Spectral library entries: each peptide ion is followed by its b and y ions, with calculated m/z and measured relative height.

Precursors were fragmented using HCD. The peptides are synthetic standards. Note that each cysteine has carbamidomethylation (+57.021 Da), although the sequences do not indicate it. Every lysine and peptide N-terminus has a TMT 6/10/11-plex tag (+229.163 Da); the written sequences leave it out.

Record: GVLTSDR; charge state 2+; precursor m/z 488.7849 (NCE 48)
mz = 175.119 | RelativeIntensity = 100 | ann = y1
mz = 287.192 | RelativeIntensity = 43 | ann = b1
mz = 290.146 | RelativeIntensity = 6 | ann = y2
mz = 377.178 | RelativeIntensity = 6 | ann = y3
mz = 386.260 | RelativeIntensity = 75 | ann = b2
mz = 478.226 | RelativeIntensity = 7 | ann = y4
mz = 499.344 | RelativeIntensity = 30 | ann = b3
mz = 591.310 | RelativeIntensity = 5 | ann = y5
mz = 600.392 | RelativeIntensity = 7 | ann = b4
mz = 687.424 | RelativeIntensity = 1 | ann = b5
mz = 690.378 | RelativeIntensity = 2 | ann = y6

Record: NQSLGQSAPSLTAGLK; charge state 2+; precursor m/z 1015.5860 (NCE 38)
mz = 344.213 | RelativeIntensity = 59 | ann = b1
mz = 376.276 | RelativeIntensity = 100 | ann = y1
mz = 472.272 | RelativeIntensity = 50 | ann = b2
mz = 489.360 | RelativeIntensity = 27 | ann = y2
mz = 546.381 | RelativeIntensity = 68 | ann = y3
mz = 559.304 | RelativeIntensity = 74 | ann = b3
mz = 617.418 | RelativeIntensity = 41 | ann = y4
mz = 672.388 | RelativeIntensity = 53 | ann = b4
mz = 718.466 | RelativeIntensity = 41 | ann = y5
mz = 729.409 | RelativeIntensity = 40 | ann = b5
mz = 831.550 | RelativeIntensity = 11 | ann = y6
mz = 857.468 | RelativeIntensity = 66 | ann = b6
mz = 944.500 | RelativeIntensity = 54 | ann = b7
mz = 1086.672 | RelativeIntensity = 21 | ann = y9
mz = 1173.704 | RelativeIntensity = 27 | ann = y10
mz = 1199.622 | RelativeIntensity = 13 | ann = b10
mz = 1358.784 | RelativeIntensity = 27 | ann = y12

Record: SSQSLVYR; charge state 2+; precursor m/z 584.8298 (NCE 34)
mz = 175.119 | RelativeIntensity = 100 | ann = y1
mz = 317.202 | RelativeIntensity = 13 | ann = b1
mz = 338.182 | RelativeIntensity = 8 | ann = y2
mz = 404.234 | RelativeIntensity = 7 | ann = b2
mz = 437.251 | RelativeIntensity = 4 | ann = y3
mz = 532.293 | RelativeIntensity = 14 | ann = b3
mz = 550.335 | RelativeIntensity = 4 | ann = y4
mz = 619.325 | RelativeIntensity = 42 | ann = b4
mz = 637.367 | RelativeIntensity = 7 | ann = y5
mz = 732.409 | RelativeIntensity = 75 | ann = b5
mz = 765.425 | RelativeIntensity = 6 | ann = y6
mz = 831.477 | RelativeIntensity = 83 | ann = b6
mz = 852.457 | RelativeIntensity = 23 | ann = y7
mz = 994.541 | RelativeIntensity = 35 | ann = b7

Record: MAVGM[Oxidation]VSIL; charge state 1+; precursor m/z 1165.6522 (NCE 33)
mz = 361.211 | RelativeIntensity = 46 | ann = b1
mz = 432.248 | RelativeIntensity = 100 | ann = b2
mz = 531.316 | RelativeIntensity = 97 | ann = b3
mz = 588.338 | RelativeIntensity = 54 | ann = b4
mz = 735.373 | RelativeIntensity = 45 | ann = b5
mz = 834.442 | RelativeIntensity = 34 | ann = b6
mz = 921.474 | RelativeIntensity = 40 | ann = b7
mz = 1034.558 | RelativeIntensity = 17 | ann = b8

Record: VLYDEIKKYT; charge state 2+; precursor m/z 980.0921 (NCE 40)
mz = 329.239 | RelativeIntensity = 100 | ann = b1
mz = 442.323 | RelativeIntensity = 49 | ann = b2
mz = 555.868 | RelativeIntensity = 3 | ann = y5^2
mz = 605.386 | RelativeIntensity = 14 | ann = b3
mz = 620.389 | RelativeIntensity = 7 | ann = y6^2
mz = 640.387 | RelativeIntensity = 19 | ann = y3
mz = 660.402 | RelativeIntensity = 5 | ann = b7^2
mz = 677.903 | RelativeIntensity = 2 | ann = y7^2
mz = 720.413 | RelativeIntensity = 50 | ann = b4
mz = 759.434 | RelativeIntensity = 3 | ann = y8^2
mz = 839.031 | RelativeIntensity = 6 | ann = b8^2
mz = 849.456 | RelativeIntensity = 35 | ann = b5
mz = 920.563 | RelativeIntensity = 3 | ann = b9^2
mz = 962.540 | RelativeIntensity = 15 | ann = b6
mz = 997.645 | RelativeIntensity = 16 | ann = y4
mz = 1110.729 | RelativeIntensity = 5 | ann = y5
mz = 1239.771 | RelativeIntensity = 9 | ann = y6
mz = 1319.797 | RelativeIntensity = 7 | ann = b7
mz = 1354.798 | RelativeIntensity = 6 | ann = y7
mz = 1517.862 | RelativeIntensity = 5 | ann = y8
mz = 1630.946 | RelativeIntensity = 5 | ann = y9

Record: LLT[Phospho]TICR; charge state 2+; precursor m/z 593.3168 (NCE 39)
mz = 175.119 | RelativeIntensity = 100 | ann = y1
mz = 335.150 | RelativeIntensity = 21 | ann = y2
mz = 343.254 | RelativeIntensity = 61 | ann = b1
mz = 448.234 | RelativeIntensity = 7 | ann = y3
mz = 456.338 | RelativeIntensity = 28 | ann = b2
mz = 549.281 | RelativeIntensity = 26 | ann = y4

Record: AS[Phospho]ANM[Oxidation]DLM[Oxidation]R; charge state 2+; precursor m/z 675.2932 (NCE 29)
mz = 175.119 | RelativeIntensity = 46 | ann = y1
mz = 301.207 | RelativeIntensity = 32 | ann = b1
mz = 322.154 | RelativeIntensity = 7 | ann = y2
mz = 435.238 | RelativeIntensity = 100 | ann = y3
mz = 468.206 | RelativeIntensity = 31 | ann = b2
mz = 539.243 | RelativeIntensity = 9 | ann = b3
mz = 550.265 | RelativeIntensity = 10 | ann = y4
mz = 653.286 | RelativeIntensity = 17 | ann = b4
mz = 697.301 | RelativeIntensity = 6 | ann = y5
mz = 800.321 | RelativeIntensity = 8 | ann = b5
mz = 811.344 | RelativeIntensity = 6 | ann = y6
mz = 882.381 | RelativeIntensity = 27 | ann = y7
mz = 915.348 | RelativeIntensity = 44 | ann = b6
mz = 1028.432 | RelativeIntensity = 9 | ann = b7
mz = 1175.468 | RelativeIntensity = 8 | ann = b8

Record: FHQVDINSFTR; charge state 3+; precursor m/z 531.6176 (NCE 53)
mz = 175.119 | RelativeIntensity = 30 | ann = y1
mz = 257.652 | RelativeIntensity = 14 | ann = b2^2
mz = 276.167 | RelativeIntensity = 8 | ann = y2
mz = 321.682 | RelativeIntensity = 12 | ann = b3^2
mz = 377.239 | RelativeIntensity = 100 | ann = b1
mz = 423.235 | RelativeIntensity = 3 | ann = y3
mz = 428.729 | RelativeIntensity = 2 | ann = b5^2
mz = 510.267 | RelativeIntensity = 5 | ann = y4
mz = 514.298 | RelativeIntensity = 34 | ann = b2
mz = 624.310 | RelativeIntensity = 4 | ann = y5
mz = 642.356 | RelativeIntensity = 2 | ann = b3
mz = 737.394 | RelativeIntensity = 3 | ann = y6
mz = 852.421 | RelativeIntensity = 1 | ann = y7

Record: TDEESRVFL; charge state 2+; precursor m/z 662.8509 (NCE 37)
mz = 279.170 | RelativeIntensity = 31 | ann = y2
mz = 331.218 | RelativeIntensity = 24 | ann = b1
mz = 446.245 | RelativeIntensity = 53 | ann = b2
mz = 474.235 | RelativeIntensity = 100 | ann = b6^2
mz = 523.769 | RelativeIntensity = 16 | ann = b7^2
mz = 575.287 | RelativeIntensity = 41 | ann = b3
mz = 597.304 | RelativeIntensity = 31 | ann = b8^2
mz = 621.372 | RelativeIntensity = 63 | ann = y5
mz = 704.330 | RelativeIntensity = 73 | ann = b4
mz = 791.362 | RelativeIntensity = 18 | ann = b5
mz = 879.457 | RelativeIntensity = 47 | ann = y7
mz = 994.484 | RelativeIntensity = 12 | ann = y8

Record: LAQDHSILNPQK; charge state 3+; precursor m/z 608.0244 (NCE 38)
mz = 301.197 | RelativeIntensity = 14 | ann = y3^2
mz = 343.254 | RelativeIntensity = 4 | ann = b1
mz = 376.276 | RelativeIntensity = 34 | ann = y1
mz = 397.722 | RelativeIntensity = 61 | ann = b5^2
mz = 414.291 | RelativeIntensity = 5 | ann = b2
mz = 441.238 | RelativeIntensity = 100 | ann = b6^2
mz = 497.780 | RelativeIntensity = 10 | ann = b7^2
mz = 504.334 | RelativeIntensity = 14 | ann = y2
mz = 542.350 | RelativeIntensity = 7 | ann = b3
mz = 554.322 | RelativeIntensity = 5 | ann = b8^2
mz = 601.387 | RelativeIntensity = 64 | ann = y3
mz = 611.343 | RelativeIntensity = 3 | ann = b9^2
mz = 657.377 | RelativeIntensity = 40 | ann = b4
mz = 715.430 | RelativeIntensity = 18 | ann = y4
mz = 723.899 | RelativeIntensity = 3 | ann = b11^2
mz = 794.436 | RelativeIntensity = 4 | ann = b5
mz = 828.514 | RelativeIntensity = 8 | ann = y5
mz = 881.468 | RelativeIntensity = 3 | ann = b6
mz = 941.598 | RelativeIntensity = 2 | ann = y6
mz = 994.552 | RelativeIntensity = 1 | ann = b7
mz = 1028.630 | RelativeIntensity = 1 | ann = y7

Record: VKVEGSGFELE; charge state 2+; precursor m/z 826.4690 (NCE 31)
mz = 148.060 | RelativeIntensity = 3 | ann = y1
mz = 261.145 | RelativeIntensity = 4 | ann = y2
mz = 329.239 | RelativeIntensity = 2 | ann = b1
mz = 486.318 | RelativeIntensity = 2 | ann = b5^2
mz = 529.834 | RelativeIntensity = 4 | ann = b6^2
mz = 558.345 | RelativeIntensity = 8 | ann = b7^2
mz = 631.879 | RelativeIntensity = 21 | ann = b8^2
mz = 686.497 | RelativeIntensity = 2 | ann = b2
mz = 696.400 | RelativeIntensity = 100 | ann = b9^2
mz = 752.942 | RelativeIntensity = 43 | ann = b10^2
mz = 785.565 | RelativeIntensity = 1 | ann = b3
mz = 914.608 | RelativeIntensity = 3 | ann = b4
mz = 1058.661 | RelativeIntensity = 1 | ann = b6
mz = 1115.682 | RelativeIntensity = 1 | ann = b7
mz = 1262.751 | RelativeIntensity = 2 | ann = b8
mz = 1391.793 | RelativeIntensity = 2 | ann = b9

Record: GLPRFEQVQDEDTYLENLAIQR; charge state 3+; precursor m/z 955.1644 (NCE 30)
mz = 175.119 | RelativeIntensity = 18 | ann = y1
mz = 287.192 | RelativeIntensity = 3 | ann = b1
mz = 303.178 | RelativeIntensity = 9 | ann = y2
mz = 327.218 | RelativeIntensity = 5 | ann = b4^2
mz = 400.276 | RelativeIntensity = 12 | ann = b2
mz = 400.753 | RelativeIntensity = 2 | ann = b5^2
mz = 416.262 | RelativeIntensity = 9 | ann = y3
mz = 465.274 | RelativeIntensity = 20 | ann = b6^2
mz = 487.299 | RelativeIntensity = 12 | ann = y4
mz = 529.303 | RelativeIntensity = 9 | ann = b7^2
mz = 578.837 | RelativeIntensity = 13 | ann = b8^2
mz = 600.383 | RelativeIntensity = 6 | ann = y5
mz = 642.867 | RelativeIntensity = 23 | ann = b9^2
mz = 700.380 | RelativeIntensity = 100 | ann = b10^2
mz = 714.426 | RelativeIntensity = 23 | ann = y6
mz = 764.901 | RelativeIntensity = 22 | ann = b11^2
mz = 822.415 | RelativeIntensity = 88 | ann = b12^2
mz = 843.468 | RelativeIntensity = 28 | ann = y7
mz = 872.939 | RelativeIntensity = 31 | ann = b13^2
mz = 929.541 | RelativeIntensity = 3 | ann = b6
mz = 1011.013 | RelativeIntensity = 18 | ann = b15^2
mz = 1057.599 | RelativeIntensity = 3 | ann = b7
mz = 1075.534 | RelativeIntensity = 23 | ann = b16^2
mz = 1119.616 | RelativeIntensity = 18 | ann = y9
mz = 1132.555 | RelativeIntensity = 22 | ann = b17^2
mz = 1156.668 | RelativeIntensity = 5 | ann = b8
mz = 1189.097 | RelativeIntensity = 12 | ann = b18^2
mz = 1220.663 | RelativeIntensity = 47 | ann = y10
mz = 1224.616 | RelativeIntensity = 15 | ann = b19^2
mz = 1232.609 | RelativeIntensity = 9 | ann = y20^2
mz = 1281.158 | RelativeIntensity = 7 | ann = b20^2
mz = 1284.726 | RelativeIntensity = 3 | ann = b9
mz = 1335.690 | RelativeIntensity = 19 | ann = y11
mz = 1345.187 | RelativeIntensity = 9 | ann = b21^2
mz = 1399.753 | RelativeIntensity = 3 | ann = b10
mz = 1464.733 | RelativeIntensity = 31 | ann = y12
mz = 1579.760 | RelativeIntensity = 10 | ann = y13
mz = 1643.823 | RelativeIntensity = 2 | ann = b12
mz = 1707.818 | RelativeIntensity = 2 | ann = y14

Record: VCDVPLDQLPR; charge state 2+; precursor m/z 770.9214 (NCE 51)
mz = 175.119 | RelativeIntensity = 32 | ann = y1
mz = 272.172 | RelativeIntensity = 26 | ann = y2
mz = 329.239 | RelativeIntensity = 23 | ann = b1
mz = 385.256 | RelativeIntensity = 3 | ann = y3
mz = 489.269 | RelativeIntensity = 14 | ann = b2
mz = 513.314 | RelativeIntensity = 17 | ann = y4
mz = 604.296 | RelativeIntensity = 100 | ann = b3
mz = 628.341 | RelativeIntensity = 1 | ann = y5
mz = 703.365 | RelativeIntensity = 12 | ann = b4
mz = 800.417 | RelativeIntensity = 1 | ann = b5
mz = 838.478 | RelativeIntensity = 1 | ann = y7
mz = 937.547 | RelativeIntensity = 1 | ann = y8